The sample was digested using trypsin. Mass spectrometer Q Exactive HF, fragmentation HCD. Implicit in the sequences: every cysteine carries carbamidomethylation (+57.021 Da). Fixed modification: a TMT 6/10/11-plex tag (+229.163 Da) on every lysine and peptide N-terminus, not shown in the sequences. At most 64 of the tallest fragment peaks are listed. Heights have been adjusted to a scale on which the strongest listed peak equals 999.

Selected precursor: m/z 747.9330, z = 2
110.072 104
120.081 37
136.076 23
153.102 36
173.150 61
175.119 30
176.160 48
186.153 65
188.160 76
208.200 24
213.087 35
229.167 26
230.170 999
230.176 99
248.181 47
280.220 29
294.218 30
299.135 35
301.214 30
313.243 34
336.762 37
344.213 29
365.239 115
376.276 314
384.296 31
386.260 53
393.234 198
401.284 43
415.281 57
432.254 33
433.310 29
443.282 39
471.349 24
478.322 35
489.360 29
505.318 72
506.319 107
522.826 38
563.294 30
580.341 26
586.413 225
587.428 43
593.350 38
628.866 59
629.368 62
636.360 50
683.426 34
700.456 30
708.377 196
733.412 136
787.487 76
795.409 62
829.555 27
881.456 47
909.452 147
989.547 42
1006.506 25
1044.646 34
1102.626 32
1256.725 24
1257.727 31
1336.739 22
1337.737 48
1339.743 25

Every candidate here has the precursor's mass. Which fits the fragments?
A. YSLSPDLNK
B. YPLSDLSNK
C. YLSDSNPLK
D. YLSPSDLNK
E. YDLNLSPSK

C, i.e. YLSDSNPLK. b and y ions matched: 4 for A, 3 for B, 14 for C, 6 for D and 3 for E.

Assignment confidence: secure, 99%
Annotated peaks:
136.076 Imm-Y
230.170 tag ion
299.135 int. SNP
365.239 a1
376.276 y1
393.234 b1
471.349 y2-H2O
478.322 a2
489.360 y2
506.319 b2
586.413 y3
593.350 b3
683.426 y4-NH3
700.456 y4
708.377 b4
787.487 y5
795.409 b5
881.456 a6
909.452 b6
989.547 y7
1006.506 b7
1102.626 y8